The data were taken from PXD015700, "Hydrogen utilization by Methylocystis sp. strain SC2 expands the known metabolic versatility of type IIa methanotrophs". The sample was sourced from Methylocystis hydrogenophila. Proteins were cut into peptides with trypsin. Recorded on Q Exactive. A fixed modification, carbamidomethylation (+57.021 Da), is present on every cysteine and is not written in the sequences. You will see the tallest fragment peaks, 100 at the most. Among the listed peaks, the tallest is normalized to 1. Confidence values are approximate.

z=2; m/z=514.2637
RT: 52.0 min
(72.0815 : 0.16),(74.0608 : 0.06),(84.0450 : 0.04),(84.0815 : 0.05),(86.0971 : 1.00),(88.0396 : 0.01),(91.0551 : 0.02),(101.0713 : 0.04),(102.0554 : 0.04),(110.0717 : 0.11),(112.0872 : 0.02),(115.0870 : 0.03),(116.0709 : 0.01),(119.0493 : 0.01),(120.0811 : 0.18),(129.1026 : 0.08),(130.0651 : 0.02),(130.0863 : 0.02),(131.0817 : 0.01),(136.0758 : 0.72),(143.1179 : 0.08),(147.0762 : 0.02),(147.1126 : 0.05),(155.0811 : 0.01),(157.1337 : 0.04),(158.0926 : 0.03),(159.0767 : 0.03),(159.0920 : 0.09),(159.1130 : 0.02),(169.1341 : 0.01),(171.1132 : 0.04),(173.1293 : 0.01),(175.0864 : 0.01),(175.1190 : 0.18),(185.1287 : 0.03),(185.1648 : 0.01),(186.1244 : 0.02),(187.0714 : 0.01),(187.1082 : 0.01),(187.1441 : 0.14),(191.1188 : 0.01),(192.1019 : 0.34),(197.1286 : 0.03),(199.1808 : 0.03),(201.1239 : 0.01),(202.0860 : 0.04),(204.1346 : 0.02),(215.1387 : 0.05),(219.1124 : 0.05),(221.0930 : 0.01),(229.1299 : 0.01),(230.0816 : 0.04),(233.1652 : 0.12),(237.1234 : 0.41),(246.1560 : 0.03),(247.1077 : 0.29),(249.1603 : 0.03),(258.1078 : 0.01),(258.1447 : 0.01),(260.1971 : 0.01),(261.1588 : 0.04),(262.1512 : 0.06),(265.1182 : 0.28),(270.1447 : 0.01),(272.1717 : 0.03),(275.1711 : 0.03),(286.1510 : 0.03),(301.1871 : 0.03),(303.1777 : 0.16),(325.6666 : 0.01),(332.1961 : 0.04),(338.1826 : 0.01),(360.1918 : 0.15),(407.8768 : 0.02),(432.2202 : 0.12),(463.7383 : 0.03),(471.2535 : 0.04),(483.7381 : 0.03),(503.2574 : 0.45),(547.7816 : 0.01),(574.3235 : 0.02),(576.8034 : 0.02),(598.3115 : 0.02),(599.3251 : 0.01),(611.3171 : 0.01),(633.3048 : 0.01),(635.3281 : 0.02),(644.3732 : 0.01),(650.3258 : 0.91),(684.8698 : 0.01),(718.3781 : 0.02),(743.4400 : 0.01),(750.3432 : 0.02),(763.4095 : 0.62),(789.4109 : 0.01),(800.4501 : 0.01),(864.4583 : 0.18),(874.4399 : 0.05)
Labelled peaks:
y1 +R	175.1190
y2 +A	246.1560
y3 +G	303.1777
y4 +E	432.2202
y5 +A	503.2574
y6 +F	650.3258
y6++	325.6666
y7 +I	763.4095
y8 +T	864.4583
b2 +YT	265.1182
y1-NH3	158.0926
y2-NH3	229.1299
y3-NH3	286.1510
y6-NH3	633.3048
b2-H2O	247.1077
b3-H2O	360.1918
a2	237.1234
EG-CO internal	159.0767
EG internal	187.0714
TI-CO internal	187.1441
FA-CO internal	191.1188
TI-H2O internal	197.1286
TI internal	215.1387
FA internal	219.1124
IF-CO internal	233.1652
AEG internal	258.1078
IF internal	261.1588
IFA internal	332.1961
imm T	74.0608
imm E-H2O	84.0450
imm L/I	86.0971
imm E	102.0554
imm R-NH3	112.0872
imm F	120.0811
imm Y	136.0758
Candidates:
1. YTIFAEGAR [toss-up, 60%]
2. YTLFAEGAR [long shot, 35%]
Mass alone cannot separate the I and L versions.